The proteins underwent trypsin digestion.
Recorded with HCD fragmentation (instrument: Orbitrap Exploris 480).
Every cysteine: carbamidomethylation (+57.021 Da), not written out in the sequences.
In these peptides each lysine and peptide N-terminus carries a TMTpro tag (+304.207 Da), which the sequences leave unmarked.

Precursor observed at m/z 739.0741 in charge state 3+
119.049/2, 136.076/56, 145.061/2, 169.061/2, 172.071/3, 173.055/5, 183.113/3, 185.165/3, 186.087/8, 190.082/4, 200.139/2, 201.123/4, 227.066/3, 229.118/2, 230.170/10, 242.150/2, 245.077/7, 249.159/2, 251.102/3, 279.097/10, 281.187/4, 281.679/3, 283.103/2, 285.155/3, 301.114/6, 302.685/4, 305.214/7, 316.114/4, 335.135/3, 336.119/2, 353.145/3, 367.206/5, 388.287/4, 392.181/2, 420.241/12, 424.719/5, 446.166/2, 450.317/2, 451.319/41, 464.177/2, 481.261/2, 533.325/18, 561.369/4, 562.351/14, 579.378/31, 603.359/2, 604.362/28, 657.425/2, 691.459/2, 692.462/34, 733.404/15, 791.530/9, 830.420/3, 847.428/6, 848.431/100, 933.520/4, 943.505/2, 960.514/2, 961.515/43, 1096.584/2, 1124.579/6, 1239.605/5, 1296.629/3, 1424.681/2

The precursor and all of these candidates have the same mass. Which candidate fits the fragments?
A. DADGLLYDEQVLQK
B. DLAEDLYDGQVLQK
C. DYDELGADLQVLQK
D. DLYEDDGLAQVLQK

Option B: DLAEDLYDGQVLQK. Ion matches (b and y): 7 for A, 14 for B, 7 for C and 8 for D.

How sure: confident, 99%
Ion assignments: 136.076 [immonium Y]; 145.061 [int(DG-CO)]; 173.055 [int(DG)]; 186.087 [int(GQ)]; 201.123 [int(DL-CO)]; 227.066 [int(ED-H2O)]; 229.118 [int(DL)]; 242.150 [int(LQ)]; 245.077 [int(ED)]; 251.102 [int(YD-CO)]; 279.097 [int(YD)]; 281.679 [y2-NH3++]; 285.155 [int(GQV)]; 301.114 [int(DGQ)]; 305.214 [cleaved tag]; 316.114 [int(AED)]; 336.119 [int(YDG)]; 392.181 [int(DLY)]; 420.241 [b1+]; 451.319 [y1+]; 464.177 [int(YDGQ)]; 533.325 [b2+]; 561.369 [y2-H2O+]; 562.351 [y2-NH3+]; 579.378 [y2+]; 604.362 [b3+]; 692.462 [y3+]; 733.404 [b4+]; 791.530 [y4+]; 830.420 [b5-H2O+]; 848.431 [b5+]; 933.520 [a6+]; 943.505 [b6-H2O+]; 961.515 [b6+]; 1096.584 [a7+]; 1124.579 [b7+]; 1239.605 [b8+]; 1296.629 [b9+]; 1424.681 [b10+]